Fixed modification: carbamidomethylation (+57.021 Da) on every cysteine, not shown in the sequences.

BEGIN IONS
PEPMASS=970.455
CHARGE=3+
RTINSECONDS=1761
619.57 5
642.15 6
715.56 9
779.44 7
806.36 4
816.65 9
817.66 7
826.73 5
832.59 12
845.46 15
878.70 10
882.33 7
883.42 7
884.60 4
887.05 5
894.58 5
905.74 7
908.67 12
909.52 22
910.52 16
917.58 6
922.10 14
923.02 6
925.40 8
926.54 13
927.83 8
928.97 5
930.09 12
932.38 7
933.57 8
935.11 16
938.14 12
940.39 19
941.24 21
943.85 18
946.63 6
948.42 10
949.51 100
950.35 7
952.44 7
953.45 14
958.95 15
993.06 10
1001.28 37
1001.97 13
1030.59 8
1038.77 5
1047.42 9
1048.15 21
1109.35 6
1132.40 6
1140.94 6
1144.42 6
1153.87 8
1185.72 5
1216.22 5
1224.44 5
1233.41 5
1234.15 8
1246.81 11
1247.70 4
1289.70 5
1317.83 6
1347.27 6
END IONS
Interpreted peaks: b12++ = 715.56, y7+ = 816.65, b14++ = 832.59, b7+ = 909.52, b7+ 13C = 910.52, b16++ = 940.39, y17-H2O++ = 943.85, y18++ = 1001.28, y9+ = 1030.59, b18++ = 1047.42, y21++ = 1153.87, b21++ = 1233.41, y11+ = 1246.81, y11+ 13C = 1247.70, b22++ = 1289.70, y12+ = 1317.83
Assignment: M[Oxidation]RWNPAHPGTHQYATDVDWANINAK 85%; alternatively none of these 15%
Theoretical neutral mass: 2908.3463 Da; Bond coverage: 9 of 24; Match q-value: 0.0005

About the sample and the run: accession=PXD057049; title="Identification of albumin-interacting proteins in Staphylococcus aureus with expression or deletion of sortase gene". Organism: Staphylococcus aureus. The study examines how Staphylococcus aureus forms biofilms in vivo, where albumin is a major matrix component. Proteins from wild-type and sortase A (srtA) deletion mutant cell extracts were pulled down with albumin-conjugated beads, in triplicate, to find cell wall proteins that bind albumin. Experimental condition: genotype: srtA deletion; treatment: albumin bait; extract: albumin pull-down. Protein cleavage by trypsin. These are CID spectra acquired on LTQ Orbitrap Elite. Fragment m/z values are accurate only to about 0.5.